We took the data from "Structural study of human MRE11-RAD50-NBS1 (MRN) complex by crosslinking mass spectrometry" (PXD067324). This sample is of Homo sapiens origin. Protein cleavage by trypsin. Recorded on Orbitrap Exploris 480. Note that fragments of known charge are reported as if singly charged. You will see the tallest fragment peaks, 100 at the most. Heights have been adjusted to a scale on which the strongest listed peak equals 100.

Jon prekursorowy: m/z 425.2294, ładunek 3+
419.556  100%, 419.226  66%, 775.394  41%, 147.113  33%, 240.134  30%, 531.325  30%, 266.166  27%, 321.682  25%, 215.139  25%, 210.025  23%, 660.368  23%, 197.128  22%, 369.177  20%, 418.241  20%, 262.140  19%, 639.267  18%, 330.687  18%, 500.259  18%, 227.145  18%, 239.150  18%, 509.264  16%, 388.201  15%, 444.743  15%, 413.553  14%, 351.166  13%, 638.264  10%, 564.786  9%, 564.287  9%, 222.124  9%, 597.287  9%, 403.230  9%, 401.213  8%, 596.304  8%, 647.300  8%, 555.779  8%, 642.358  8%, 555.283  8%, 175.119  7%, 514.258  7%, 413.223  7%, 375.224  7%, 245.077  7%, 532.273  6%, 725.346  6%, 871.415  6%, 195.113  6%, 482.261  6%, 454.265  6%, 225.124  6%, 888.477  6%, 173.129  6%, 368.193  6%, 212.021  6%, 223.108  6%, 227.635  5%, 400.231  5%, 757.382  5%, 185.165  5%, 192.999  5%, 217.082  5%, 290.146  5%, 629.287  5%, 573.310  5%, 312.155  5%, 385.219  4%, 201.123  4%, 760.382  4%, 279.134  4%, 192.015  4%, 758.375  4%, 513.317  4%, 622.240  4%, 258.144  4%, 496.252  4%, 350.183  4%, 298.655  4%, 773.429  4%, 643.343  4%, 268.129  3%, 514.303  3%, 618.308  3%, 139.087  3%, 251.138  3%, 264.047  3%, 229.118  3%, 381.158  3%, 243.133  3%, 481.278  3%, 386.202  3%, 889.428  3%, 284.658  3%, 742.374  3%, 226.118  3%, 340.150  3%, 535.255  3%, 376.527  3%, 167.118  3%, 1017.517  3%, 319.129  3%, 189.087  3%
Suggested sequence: QKQ[+0.9840]IDEIRDK, 0.99
Modifications: deamidation on Q3
Molecular formula: C53H92N16O20
Calculated mass: 1272.6674 Da
Intensity explained: 70%
Species: Homo sapiens
Neutral mass: 1272.666 Da
Peaks accounted for: 147.113 [y1] | 201.123 [int. ID-CO] | 215.139 [int. Q[+0.9840]I-CO] | 217.082 [int. DE-CO] | 229.118 [int. ID] | 239.150 [b2-H2O] | 240.134 [b2-NH3] | 243.133 [int. Q[+0.9840]I] | 245.077 [int. DE] | 258.144 [int. KQ[+0.9840]] | 262.140 [y2] | 266.166 [y4²⁺] | 298.655 [b5-H2O²⁺] | 321.682 [y5-H2O²⁺] | 330.687 [y5²⁺] | 368.193 [b3-H2O] | 369.177 [b3-NH3] | 385.219 [int. IRD] | 386.202 [b3] | 388.201 [y6²⁺] | 400.231 [y3-H2O] | 401.213 [y3-NH3] | 418.241 [y3] | 419.226 [p-H2O³⁺] | 419.556 [p-NH3³⁺] | 444.743 [y7²⁺] | 481.278 [b4-H2O] | 482.261 [b4-NH3] | 500.259 [y8-H2O²⁺] | 509.264 [y8²⁺] | 513.317 [y4-H2O] | 514.258 [int. DEIR] | 514.303 [y4-NH3] | 531.325 [y4] | 555.283 [b9-H2O²⁺] | 555.779 [b9-NH3²⁺] | 564.287 [b9²⁺] | 564.786 [b9²⁺+i] | 573.310 [y9²⁺] | 596.304 [b5-H2O] | 597.287 [b5-NH3] | 642.358 [y5-H2O] | 643.343 [y5-NH3] | 660.368 [y5] | 725.346 [b6-H2O] | 757.382 [y6-H2O] | 758.375 [y6-NH3] | 775.394 [y6] | 888.477 [y7] | 1017.517 [y8]